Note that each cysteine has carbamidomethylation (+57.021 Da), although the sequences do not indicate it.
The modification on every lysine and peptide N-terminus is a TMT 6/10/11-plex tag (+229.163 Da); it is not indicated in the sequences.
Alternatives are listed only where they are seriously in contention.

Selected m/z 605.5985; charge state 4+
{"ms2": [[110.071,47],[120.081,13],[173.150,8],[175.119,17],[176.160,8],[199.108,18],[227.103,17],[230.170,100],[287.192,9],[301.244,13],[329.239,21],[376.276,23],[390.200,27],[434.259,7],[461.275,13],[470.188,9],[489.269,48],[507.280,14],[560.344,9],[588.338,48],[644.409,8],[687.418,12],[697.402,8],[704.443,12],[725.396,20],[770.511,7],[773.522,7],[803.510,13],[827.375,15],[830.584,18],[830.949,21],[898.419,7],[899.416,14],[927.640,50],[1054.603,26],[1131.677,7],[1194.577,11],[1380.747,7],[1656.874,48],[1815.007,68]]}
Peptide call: CVVHPEAGDLANPPKK 99%
PTMs: only the fixed ones; Chemical formula: C99[13C]12H182N25[15N]3O29S; Error: -0.5 ppm; Intensity explained: 63%; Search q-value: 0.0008; From protein: Inositol 1,4,5-trisphosphate-gated calcium channel ITPR2 (ITPR2, Q14571); Residues: 37-52; Species: Homo sapiens; Observed mass: 2418.365 Da; Stretches of unproven order: P5-D9, L10-N12, P14-K15
Marked peaks: [(230.170, "intact tag"), (1815.007, "y13-NH3"), (927.640, "y4"), (588.338, "b3"), (489.269, "b2"), (110.071, "imm H"), (390.200, "b1"), (376.276, "y1"), (725.396, "b4"), (199.108, "int(PE-CO)"), (830.584, "y3"), (227.103, "int(PE)"), (461.275, "a2"), (1194.577, "b9"), (470.188, "int(PEAGD)"), (560.344, "a3"), (697.402, "a4")]

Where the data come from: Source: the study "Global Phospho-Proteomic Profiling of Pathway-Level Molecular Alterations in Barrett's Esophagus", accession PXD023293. Taxonomy: Homo sapiens. Protease: trypsin. What were the spectra measured on? Q Exactive HF-X. Charge deconvolution was applied to those fragments whose charge was readable.